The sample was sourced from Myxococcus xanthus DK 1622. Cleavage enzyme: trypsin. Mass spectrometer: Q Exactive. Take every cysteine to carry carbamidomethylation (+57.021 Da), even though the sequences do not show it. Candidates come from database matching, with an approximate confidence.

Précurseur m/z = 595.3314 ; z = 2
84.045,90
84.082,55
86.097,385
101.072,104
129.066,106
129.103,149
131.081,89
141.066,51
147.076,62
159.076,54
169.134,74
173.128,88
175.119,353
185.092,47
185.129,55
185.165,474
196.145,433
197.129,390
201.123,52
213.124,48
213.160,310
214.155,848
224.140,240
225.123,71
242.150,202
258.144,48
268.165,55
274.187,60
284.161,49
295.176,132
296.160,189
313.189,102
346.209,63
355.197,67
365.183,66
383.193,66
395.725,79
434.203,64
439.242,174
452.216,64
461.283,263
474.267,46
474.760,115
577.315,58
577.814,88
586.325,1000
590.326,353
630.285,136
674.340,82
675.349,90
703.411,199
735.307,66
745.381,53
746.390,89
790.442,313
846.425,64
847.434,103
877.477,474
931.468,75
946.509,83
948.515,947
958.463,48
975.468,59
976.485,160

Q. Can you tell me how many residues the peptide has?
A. The peptide is 11 residues long.

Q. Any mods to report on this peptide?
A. Negative.

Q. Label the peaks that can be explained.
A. 586.325 (precursor-H2O++) | 948.515 (y9) | 214.155 (a2) | 877.477 (y8) | 86.097 (immonium L/I) | 175.119 (y1) | 590.326 (y5) | 790.442 (y7) | 461.283 (y4) | 224.140 (b2-H2O) | 242.150 (b2) | 703.411 (y6) | 296.160 (b3-NH3) | 439.242 (y8++) | 295.176 (b3-H2O) | 474.760 (y9++) | 101.072 (a1) | 313.189 (b3) | 84.045 (immonium E-H2O) | 131.081 (int AS-CO) | 173.128 (int SI-CO) | 395.725 (y7++) | 225.123 (b2-NH3) | 383.193 (b4-NH3) | 185.129 (int IA) | 84.082 (immonium K-NH3) | 159.076 (int AS) | 201.123 (int SI) | 141.066 (int AS-H2O)

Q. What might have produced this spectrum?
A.
#1 QIASSIESAKR (confidence 99%)